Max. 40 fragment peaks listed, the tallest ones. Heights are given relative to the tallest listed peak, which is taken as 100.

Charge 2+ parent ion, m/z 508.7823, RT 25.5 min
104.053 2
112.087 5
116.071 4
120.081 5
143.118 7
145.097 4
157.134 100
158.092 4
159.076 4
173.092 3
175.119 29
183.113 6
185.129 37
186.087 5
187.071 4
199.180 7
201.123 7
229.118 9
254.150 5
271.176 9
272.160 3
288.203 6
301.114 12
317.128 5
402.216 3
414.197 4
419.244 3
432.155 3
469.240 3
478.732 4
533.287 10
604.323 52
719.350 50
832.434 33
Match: ALLDANMLR, firm, 99%
Elemental formula: C43H77N13O13S
Monoisotopic mass: 1015.5485 Da
Bonds covered: 7 of 8
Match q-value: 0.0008
Residues the ladder does not order: A1-L2
Fragment matches: 104.053 (imm(M)), 112.087 (imm(R-NH3)), 157.134 (a2), 158.092 (y1-NH3), 159.076 (int(DA-CO)), 175.119 (y1), 185.129 (b2), 186.087 (int(AN)), 187.071 (int(DA)), 201.123 (int(LD-CO)), 229.118 (int(LD)), 271.176 (y2-NH3), 288.203 (y2), 301.114 (int(DAN)), 317.128 (int(ANM)), 402.216 (y3-NH3), 414.197 (int(LDAN)), 419.244 (y3), 432.155 (int(DANM)), 533.287 (y4), 604.323 (y5), 719.350 (y6), 832.434 (y7)

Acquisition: The proteins had been digested by trypsin. The experiment used Q Exactive as its mass spectrometer.